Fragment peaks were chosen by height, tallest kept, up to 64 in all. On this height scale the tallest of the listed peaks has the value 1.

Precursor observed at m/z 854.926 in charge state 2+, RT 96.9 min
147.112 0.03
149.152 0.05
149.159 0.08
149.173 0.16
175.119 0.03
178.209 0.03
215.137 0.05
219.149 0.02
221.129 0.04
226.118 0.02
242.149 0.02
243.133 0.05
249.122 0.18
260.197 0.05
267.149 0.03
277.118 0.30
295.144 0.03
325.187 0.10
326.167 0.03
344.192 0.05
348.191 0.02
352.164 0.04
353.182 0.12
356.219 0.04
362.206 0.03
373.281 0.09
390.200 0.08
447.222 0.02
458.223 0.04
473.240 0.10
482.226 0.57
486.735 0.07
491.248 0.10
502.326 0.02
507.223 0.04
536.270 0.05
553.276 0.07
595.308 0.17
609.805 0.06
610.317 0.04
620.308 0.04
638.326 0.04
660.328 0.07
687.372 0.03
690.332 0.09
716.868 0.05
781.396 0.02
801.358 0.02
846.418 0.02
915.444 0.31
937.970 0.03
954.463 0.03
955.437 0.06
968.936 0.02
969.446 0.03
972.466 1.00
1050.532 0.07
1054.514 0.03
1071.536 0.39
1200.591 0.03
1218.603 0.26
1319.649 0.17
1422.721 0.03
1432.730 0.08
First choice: FELTFVGPQHAGSYR, probability 99%
Mods: none | Calculated monoisotopic mass: 1707.8369 Da | Backbone bonds with an ion: 10 of 14 | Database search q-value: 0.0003 | Neutral mass: 1707.837 Da | Specificity: one end was not made by the enzyme | Stretches of unproven order: P8-Q9, A11-Y14
Peak identities: y9+ 972.466; y10+ 1071.536; y8+ 915.444; b2+ 277.118; y11+ 1218.603; a2+ 249.122; y12+ 1319.649; b4-H2O+ 473.240; b4+ 491.248; y6+ 690.332; b3+ 390.200; y13+ 1432.730; y9++ 486.735; y5+ 553.276; y12++ 660.328; y11++ 609.805; y9-NH3+ 955.437; y13++ 716.868; internal-EL 243.133; y10++ 536.270; internal-LT 215.137; b5-H2O+ 620.308; y8++ 458.223; b5+ 638.326; y1+ 175.119; a3+ 362.206; y9-H2O+ 954.463; y11-H2O+ 1200.591; y10-NH3+ 1054.514; precursor-NH3++ 846.418; internal-PQ 226.118; y14++ 781.396; internal-TFV 348.191; y7-NH3+ 801.358

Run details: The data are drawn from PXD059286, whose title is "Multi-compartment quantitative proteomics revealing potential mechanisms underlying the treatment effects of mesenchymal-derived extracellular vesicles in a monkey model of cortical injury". The sample under study is from Macaca mulatta. Sample details: material: depleted plasma; health: cortical injury of primary motor cortex; time: 14 days after injury (before second infusion). Protease used: trypsin. Spectra were acquired by HCD fragmentation; the instrument was Orbitrap Fusion Lumos.